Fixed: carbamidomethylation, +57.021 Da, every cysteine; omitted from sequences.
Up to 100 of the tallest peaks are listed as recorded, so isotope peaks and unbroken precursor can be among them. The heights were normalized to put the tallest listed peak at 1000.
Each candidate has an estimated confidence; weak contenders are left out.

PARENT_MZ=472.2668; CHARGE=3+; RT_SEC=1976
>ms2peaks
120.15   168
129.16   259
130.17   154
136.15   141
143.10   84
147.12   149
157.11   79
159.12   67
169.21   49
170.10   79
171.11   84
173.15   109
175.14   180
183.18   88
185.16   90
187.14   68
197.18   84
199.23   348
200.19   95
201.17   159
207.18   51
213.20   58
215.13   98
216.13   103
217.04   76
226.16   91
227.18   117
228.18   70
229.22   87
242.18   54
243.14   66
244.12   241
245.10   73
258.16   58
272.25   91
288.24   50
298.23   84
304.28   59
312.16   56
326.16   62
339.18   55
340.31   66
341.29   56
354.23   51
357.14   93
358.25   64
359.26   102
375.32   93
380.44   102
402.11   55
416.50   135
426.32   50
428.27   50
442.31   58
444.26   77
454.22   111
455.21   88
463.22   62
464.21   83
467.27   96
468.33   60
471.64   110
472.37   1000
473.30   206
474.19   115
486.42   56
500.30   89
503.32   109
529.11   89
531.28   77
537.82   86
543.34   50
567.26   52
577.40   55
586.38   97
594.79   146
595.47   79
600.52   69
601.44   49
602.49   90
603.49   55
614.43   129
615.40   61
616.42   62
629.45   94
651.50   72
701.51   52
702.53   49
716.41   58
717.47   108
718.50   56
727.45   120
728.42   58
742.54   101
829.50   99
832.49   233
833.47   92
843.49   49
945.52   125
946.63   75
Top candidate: LINEIDTIKAER (0.99)
Elemental formula: C61H107N17O21; Monoisotopic mass: 1413.7827 Da; Error: -2.9 ppm; Matched intensity: 22%; Cleavages seen: 11 of 11; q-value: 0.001; From protein: BRO1 domain-containing protein (A0A913YFW3); Protein positions: 417-428; Organism: Exaiptasia diaphana
Peak identities: y(1) (175.14); y(2) (304.28); y(3) (375.32); y(4) (503.32); y(5) (616.42); y(6) (717.47); y(7) (832.49); y(7)++ (416.50); y(8) (945.52); y(9)++ (537.82); y(10)++ (594.79); y(11)++ (651.50); b(2) (227.18); y(1)-H2O (157.11); a(2) (199.23); a(4) (442.31); y(6) isotope (718.50); y(7) isotope (833.47); y(8) isotope (946.63)

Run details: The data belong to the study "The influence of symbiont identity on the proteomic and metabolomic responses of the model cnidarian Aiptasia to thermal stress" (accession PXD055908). Species of origin: Exaiptasia diaphana. Proteins were digested with trypsin. Instrument: Orbitrap Fusion Lumos (fragmentation by HCD). Fragment tolerance: 0.5 m/z.